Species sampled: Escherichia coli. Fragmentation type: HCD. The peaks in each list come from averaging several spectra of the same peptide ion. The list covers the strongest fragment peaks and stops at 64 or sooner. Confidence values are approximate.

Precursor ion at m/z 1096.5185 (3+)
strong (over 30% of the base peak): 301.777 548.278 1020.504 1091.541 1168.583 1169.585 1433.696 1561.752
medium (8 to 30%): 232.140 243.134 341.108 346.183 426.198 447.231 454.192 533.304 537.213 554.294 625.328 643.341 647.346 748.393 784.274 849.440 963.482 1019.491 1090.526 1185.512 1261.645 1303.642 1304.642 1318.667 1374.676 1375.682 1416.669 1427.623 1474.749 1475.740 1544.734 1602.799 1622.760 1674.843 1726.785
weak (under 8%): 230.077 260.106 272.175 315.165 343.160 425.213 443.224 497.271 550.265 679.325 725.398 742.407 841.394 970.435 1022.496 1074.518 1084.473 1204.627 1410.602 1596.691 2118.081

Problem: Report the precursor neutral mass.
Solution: First m/z − 1.00728, then × 3: 3286.534 Da.

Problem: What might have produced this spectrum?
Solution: LELGPDSEENTGGQWIQN(+0.98)GGIAGNTTVTTNGR (prob. 0.99)

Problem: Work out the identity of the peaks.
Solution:
mz,ion
232.140,y2
346.183,y3
447.231,y4
548.278,y5
647.346,y6
748.393,y7
849.440,y8
963.482,y9
1020.504,y10
1091.541,y11
1204.627,y12
1261.645,y13
1318.667,y14
1433.696,y15
1561.752,y16
1674.843,y17
243.134,b2
841.394,b8
970.435,b9
1084.473,b10
1427.623,b14
1726.785,b16
1074.518,y11-NH3
1416.669,y15-NH3
1544.734,y16-NH3
1410.602,b14-NH3
1596.691,b15-NH3
230.077,internal N(+0.98)GG
343.160,internal N(+0.98)GGI

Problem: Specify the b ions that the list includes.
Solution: b2, b8, b9, b10, b14 and b16.